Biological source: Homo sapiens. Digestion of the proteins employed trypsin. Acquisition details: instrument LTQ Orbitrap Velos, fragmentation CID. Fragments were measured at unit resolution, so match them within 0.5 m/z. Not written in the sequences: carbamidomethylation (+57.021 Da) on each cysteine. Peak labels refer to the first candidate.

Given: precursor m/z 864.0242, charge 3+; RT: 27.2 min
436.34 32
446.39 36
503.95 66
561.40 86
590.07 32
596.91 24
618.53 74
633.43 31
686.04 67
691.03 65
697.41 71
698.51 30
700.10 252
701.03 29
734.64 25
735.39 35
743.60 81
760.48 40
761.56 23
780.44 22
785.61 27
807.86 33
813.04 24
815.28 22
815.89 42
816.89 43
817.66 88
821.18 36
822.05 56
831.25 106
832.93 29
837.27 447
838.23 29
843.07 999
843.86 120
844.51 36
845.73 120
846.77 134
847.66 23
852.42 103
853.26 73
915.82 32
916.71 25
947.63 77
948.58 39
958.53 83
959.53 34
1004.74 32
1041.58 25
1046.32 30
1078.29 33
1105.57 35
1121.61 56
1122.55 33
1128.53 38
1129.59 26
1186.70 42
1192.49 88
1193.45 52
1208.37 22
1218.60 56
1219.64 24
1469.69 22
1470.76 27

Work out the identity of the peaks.
436.34 y4; 697.41 y6 +NM[Oxidation]; 844.51 y7 +F; 958.53 y8 +N; 1105.57 y9 +M[Oxidation]; 1192.49 y10 +S; 1469.69 y13 +GGY; 1041.58 y19²⁺; 760.48 b8; 561.40 b11²⁺ +MDD; 590.07 b12²⁺ +G; 618.53 b13²⁺ +G; 700.10 b14²⁺ +Y; 743.60 b15²⁺ +S; 816.89 b16²⁺ +M[Oxidation]; 947.63 b18²⁺ +NF; 698.51 y6 M+1; 761.56 b8 M+1; 959.53 y8 M+1; 1193.45 y10 M+1

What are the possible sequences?
GPPSR[Methyl]GGHMDDGGYSM[Oxidation]NFNM[Oxidation]SSSR
ID confidence: firm

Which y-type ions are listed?
y4, y6, y7, y8, y9, y10, y13 and y19.

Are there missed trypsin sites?
Zero.

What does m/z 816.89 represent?
That peak, m/z 816.89, is b16²⁺: the first 16 residues (GPPSRGGHMDDGGYSM), charge 2+.